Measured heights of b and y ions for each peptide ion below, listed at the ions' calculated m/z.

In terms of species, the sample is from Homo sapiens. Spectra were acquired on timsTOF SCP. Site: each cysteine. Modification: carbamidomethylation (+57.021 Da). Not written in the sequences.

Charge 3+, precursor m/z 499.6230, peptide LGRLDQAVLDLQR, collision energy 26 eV
278.166 36 b_5++
303.178 24 y_2
322.690 27 y_5++
327.214 12 b_3
342.195 34 b_6++
377.714 24 b_7++
416.262 21 y_3
427.248 6 b_8++
440.298 12 b_4
531.289 100 y_4
555.325 12 b_5
644.373 34 y_5
683.383 12 b_6
692.389 15 y_12++
743.441 18 y_6
754.421 59 b_7
814.478 4 y_7
853.489 33 b_8

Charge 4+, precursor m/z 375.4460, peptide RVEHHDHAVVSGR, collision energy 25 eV
319.172 58 y_3
418.241 70 y_4
420.720 100 y_8++
517.309 45 y_5
522.278 51 b_4
659.337 63 b_5

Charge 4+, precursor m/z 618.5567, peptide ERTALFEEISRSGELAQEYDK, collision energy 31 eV
262.140 67 y_2
387.199 46 b_3
425.203 68 y_3
458.236 65 b_4
488.740 100 b_8++
554.246 60 y_4
571.320 59 b_5
682.304 39 y_5
691.831 70 y_12++
718.388 12 b_6
748.373 93 y_13++
753.341 42 y_6
803.397 13 b_14++
812.894 61 y_14++
847.431 47 b_7
859.939 46 b_15++
866.425 34 y_7
877.416 61 y_15++
976.473 53 b_8

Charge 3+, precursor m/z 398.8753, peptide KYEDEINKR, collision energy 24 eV
265.674 45 y_4++
303.214 27 y_2
330.195 35 y_5++
387.709 50 y_6++
417.257 79 y_3
421.208 32 b_3
452.230 20 y_7++
530.341 32 y_4
533.762 100 y_8++
536.235 57 b_4
659.383 38 y_5
665.278 33 b_5
774.410 25 y_6
903.453 35 y_7

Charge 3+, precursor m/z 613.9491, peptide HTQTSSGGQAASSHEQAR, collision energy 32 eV
478.215 100 b_10++
503.257 71 y_4
571.271 97 y_11++
640.316 59 y_5
642.284 51 b_6
643.298 61 y_13++
814.380 29 y_7
851.891 69 y_17++
885.417 55 y_8
956.454 64 y_9
1113.492 29 b_12